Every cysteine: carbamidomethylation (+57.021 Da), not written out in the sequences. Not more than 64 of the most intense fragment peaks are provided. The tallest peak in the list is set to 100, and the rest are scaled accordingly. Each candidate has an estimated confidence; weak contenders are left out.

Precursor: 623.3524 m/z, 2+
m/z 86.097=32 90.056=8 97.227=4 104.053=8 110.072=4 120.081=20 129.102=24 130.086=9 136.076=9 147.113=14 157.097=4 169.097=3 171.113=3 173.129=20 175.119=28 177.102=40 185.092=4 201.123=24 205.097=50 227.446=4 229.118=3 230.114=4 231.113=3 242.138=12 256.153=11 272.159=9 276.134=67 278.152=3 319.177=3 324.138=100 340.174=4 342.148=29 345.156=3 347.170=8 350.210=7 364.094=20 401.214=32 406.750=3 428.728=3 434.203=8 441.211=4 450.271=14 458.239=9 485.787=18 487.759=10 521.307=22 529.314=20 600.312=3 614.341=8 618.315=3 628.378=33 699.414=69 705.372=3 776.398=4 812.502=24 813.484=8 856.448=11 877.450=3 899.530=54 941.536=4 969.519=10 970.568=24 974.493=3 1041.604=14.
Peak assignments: 86.097 = imm(L/I) | 120.081 = imm(F) | 171.113 = internal-AV | 173.129 = internal-SL-CO | 175.119 = y1 | 177.102 = a2 | 201.123 = internal-SL | 205.097 = b2 | 230.114 = internal-AAS | 272.159 = internal-ASL | 276.134 = b3 | 319.177 = a4 | 347.170 = b4 | 350.210 = y6++ | 401.214 = y3 | 406.750 = y7++ | 434.203 = b5 | 450.271 = y8++ | 485.787 = y9++ | 521.307 = y10++ | 529.314 = y4 | 600.312 = b7-H2O | 614.341 = p-H2O++ | 628.378 = y5 | 699.414 = y6 | 812.502 = y7 | 899.530 = y8 | 970.568 = y9 | 1041.604 = y10
Best candidate: GFAASLAVKPER 99%
Monoisotopic mass: 1244.6877 Da
Precursor error: +2.0 ppm
Intensity explained: 65%
Bonds covered: 9 of 11
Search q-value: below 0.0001
Protein: Lipoprotein (MXAN_2563, Q1D991)
Protein positions: 325-336
Organism: Myxococcus xanthus
Neutral mass: 1244.690 Da
Order not fixed by the main ion series: G1-F2, P10-E11

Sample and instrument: Species sampled: Myxococcus xanthus DK 1622. Sample details: strain: DK1622 derivative. The protein sample was treated with trypsin for digestion. Source instrument: Q Exactive.